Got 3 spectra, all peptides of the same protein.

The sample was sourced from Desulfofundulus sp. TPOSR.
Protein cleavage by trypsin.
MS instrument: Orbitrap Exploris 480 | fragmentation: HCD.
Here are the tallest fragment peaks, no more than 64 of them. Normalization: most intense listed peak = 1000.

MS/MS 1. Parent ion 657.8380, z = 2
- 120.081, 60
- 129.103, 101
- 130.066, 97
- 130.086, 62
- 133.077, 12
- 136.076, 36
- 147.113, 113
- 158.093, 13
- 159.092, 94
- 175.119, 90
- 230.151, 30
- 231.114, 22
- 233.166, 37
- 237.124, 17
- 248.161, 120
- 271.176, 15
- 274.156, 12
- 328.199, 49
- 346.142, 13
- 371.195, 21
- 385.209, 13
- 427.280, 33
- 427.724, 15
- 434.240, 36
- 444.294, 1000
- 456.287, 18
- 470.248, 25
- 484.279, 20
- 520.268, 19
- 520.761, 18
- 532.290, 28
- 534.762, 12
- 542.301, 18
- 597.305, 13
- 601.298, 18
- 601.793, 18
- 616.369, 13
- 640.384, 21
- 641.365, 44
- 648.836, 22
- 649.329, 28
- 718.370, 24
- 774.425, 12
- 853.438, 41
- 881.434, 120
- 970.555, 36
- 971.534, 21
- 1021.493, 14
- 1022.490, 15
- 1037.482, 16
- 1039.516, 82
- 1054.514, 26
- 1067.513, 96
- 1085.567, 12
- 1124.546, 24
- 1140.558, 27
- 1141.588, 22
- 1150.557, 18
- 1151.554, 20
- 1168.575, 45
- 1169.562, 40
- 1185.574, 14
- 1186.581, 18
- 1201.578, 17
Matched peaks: 248.161 is y2; 881.434 is b6; 147.113 is y1; 129.103 is y1-18; 1067.513 is b7; 159.092 is imm(W); 1039.516 is a7; 130.086 is y1-17; 120.081 is imm(F); 853.438 is a6; 233.166 is a2; 434.240 is y3; 136.076 is imm(Y); 230.151 is y2-18; 649.329 is parent-17^2; 532.290 is b4; 1054.514 is y7; 470.248 is y6^2; 718.370 is b5; 648.836 is parent-18^2; 1151.554 is b8-18 M+1; 601.298 is y8^2; 1150.557 is b8-18; 1201.578 is y8; 1037.482 is y7-17; 597.305 is y4
Hits:
1. LFDRWYWTK: 99%

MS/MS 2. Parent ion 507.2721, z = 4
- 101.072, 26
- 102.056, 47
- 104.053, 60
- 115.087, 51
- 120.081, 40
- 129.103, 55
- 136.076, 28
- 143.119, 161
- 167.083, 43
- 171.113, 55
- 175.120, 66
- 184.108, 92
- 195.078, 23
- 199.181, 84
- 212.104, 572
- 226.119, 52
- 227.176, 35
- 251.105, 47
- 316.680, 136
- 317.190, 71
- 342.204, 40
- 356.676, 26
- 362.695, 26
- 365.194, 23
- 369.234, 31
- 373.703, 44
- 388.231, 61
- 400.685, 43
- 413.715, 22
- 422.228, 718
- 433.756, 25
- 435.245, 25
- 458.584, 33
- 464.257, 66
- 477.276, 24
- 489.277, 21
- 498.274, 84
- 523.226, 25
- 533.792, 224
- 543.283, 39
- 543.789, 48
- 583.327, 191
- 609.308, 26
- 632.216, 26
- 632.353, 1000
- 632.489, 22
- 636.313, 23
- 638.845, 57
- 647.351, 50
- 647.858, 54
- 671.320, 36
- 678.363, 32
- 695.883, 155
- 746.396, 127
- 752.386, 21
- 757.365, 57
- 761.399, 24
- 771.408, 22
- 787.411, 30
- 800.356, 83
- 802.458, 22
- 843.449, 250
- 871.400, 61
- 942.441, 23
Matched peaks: 533.792 is y9^2; 583.327 is y10^2; 695.883 is y12^2; 498.274 is y8^2; 199.181 is a2; 175.120 is y1; 464.257 is y12^3; 104.053 is imm(M); 638.845 is y11-17^2; 647.858 is y11^2 M+1; 647.351 is y11^2; 102.056 is imm(E); 342.204 is b3; 227.176 is b2; 369.234 is y6^2; 136.076 is imm(Y); 101.072 is imm(Q); 433.756 is y7^2; 523.226 is int LDYM; 761.399 is y13^2; 636.313 is b5
Hits:
1. LLDYMPQVAEEAVHVRR: 99%
Likely interfering peptide: GLPNPFAAAR (2+), giving 171.113 is b2; 388.231 is y4; 632.353 is y6; 746.396 is y7; 843.449 is y8

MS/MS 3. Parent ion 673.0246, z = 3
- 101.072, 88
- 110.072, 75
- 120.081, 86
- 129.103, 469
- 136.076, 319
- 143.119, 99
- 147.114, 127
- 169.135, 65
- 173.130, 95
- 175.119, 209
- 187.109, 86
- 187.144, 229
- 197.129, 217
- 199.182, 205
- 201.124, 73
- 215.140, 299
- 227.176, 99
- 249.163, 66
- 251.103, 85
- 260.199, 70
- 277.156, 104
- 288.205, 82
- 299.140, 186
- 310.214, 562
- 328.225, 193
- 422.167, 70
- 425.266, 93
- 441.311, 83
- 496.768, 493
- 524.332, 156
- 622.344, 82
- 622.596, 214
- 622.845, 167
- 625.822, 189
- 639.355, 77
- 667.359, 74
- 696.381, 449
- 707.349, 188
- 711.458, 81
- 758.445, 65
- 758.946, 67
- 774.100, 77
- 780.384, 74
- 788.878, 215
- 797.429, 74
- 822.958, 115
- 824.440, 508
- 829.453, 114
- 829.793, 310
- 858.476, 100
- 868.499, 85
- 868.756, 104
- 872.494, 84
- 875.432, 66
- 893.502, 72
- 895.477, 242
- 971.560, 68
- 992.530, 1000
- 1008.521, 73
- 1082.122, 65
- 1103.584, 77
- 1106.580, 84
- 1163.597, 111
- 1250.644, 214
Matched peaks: 992.530 is y9; 310.214 is b3-18; 824.440 is y7; 496.768 is y9^2; 696.381 is y6; 136.076 is imm(Y); 215.140 is b2; 895.477 is y8; 187.144 is a2; 197.129 is b2-18; 788.878 is y14^2; 1250.644 is y12; 175.119 is y1; 199.182 is int LI-28; 328.225 is b3; 625.822 is y12^2; 707.349 is y13^2; 524.332 is y4; 1163.597 is y11; 277.156 is int IY; 227.176 is int LI; 425.266 is y3; 101.072 is imm(Q); 251.103 is int YS; 1106.580 is y10; 441.311 is b4; 288.205 is y2; 639.355 is y5; 110.072 is imm(H); 667.359 is parent-17^3; 1008.521 is b9-17; 422.167 is int YSGN; 249.163 is int IY-28
Hits:
1. LTLIYYSGNPAQGDVHLR: 99%

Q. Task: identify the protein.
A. CRISPR-associated protein TM1802 (Cas_TM1802) (SAMN02745219_03415, A0A1M6MEN3, Desulfofundulus thermosubterraneus).

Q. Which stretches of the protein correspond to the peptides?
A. LTLIYYSGNPAQGDVHLR (409-426), LLDYMPQVAEEAVHVRR (440-456), LFDRWYWTK (593-601).

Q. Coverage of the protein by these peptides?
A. 44 of the 694 residues, or 6%.